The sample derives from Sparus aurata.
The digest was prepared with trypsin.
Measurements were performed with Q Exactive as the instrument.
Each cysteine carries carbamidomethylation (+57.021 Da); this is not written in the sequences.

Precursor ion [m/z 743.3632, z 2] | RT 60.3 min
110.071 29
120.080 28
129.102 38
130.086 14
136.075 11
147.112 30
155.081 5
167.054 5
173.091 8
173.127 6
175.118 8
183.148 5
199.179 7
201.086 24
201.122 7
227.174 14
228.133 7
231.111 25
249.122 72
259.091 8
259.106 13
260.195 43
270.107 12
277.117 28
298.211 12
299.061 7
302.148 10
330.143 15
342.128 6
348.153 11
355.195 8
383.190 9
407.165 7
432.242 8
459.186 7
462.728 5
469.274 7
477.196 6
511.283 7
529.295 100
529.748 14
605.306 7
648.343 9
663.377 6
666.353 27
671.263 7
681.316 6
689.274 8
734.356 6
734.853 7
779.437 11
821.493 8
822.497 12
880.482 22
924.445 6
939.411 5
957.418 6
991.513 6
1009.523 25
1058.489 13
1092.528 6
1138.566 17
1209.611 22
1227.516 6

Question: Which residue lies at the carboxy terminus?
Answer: K (lysine).

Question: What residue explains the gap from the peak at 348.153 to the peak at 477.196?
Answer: That is a gap of 129.043, so it matches glutamate (E) (residue mass 129.043).

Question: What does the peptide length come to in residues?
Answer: 13 residues.

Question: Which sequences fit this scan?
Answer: EFAEETIHPGDLK (firm)

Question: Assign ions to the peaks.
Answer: y1 = 147.11 | y2 = 260.20 | y4 = 432.24 | y5 = 529.30 | y6 = 666.35 | y7 = 779.44 | y8 = 880.48 | y9 = 1009.52 | y10 = 1138.57 | y11 = 1209.61 | y11^2 = 605.31 | b2 = 277.12 | b3 = 348.15 | b4 = 477.20 | b8 = 957.42 | y1-H2O = 129.10 | y1-NH3 = 130.09 | y5-H2O = 511.28 | y6-H2O = 648.34 | y9-H2O = 991.51 | b2-H2O = 259.11 | b3-H2O = 330.14 | b4-H2O = 459.19 | b6-H2O = 689.27 | b8-H2O = 939.41 | a2 = 249.12 | p-H2O^2 = 734.36 | p-NH3^2 = 734.85 | internal PG = 155.08 | internal AE-CO = 173.09 | internal AE = 201.09 | internal EE = 259.09 | internal PGD = 270.11 | internal PGDL = 383.19 | internal HPGD = 407.17 | imm. H = 110.07 | imm. F = 120.08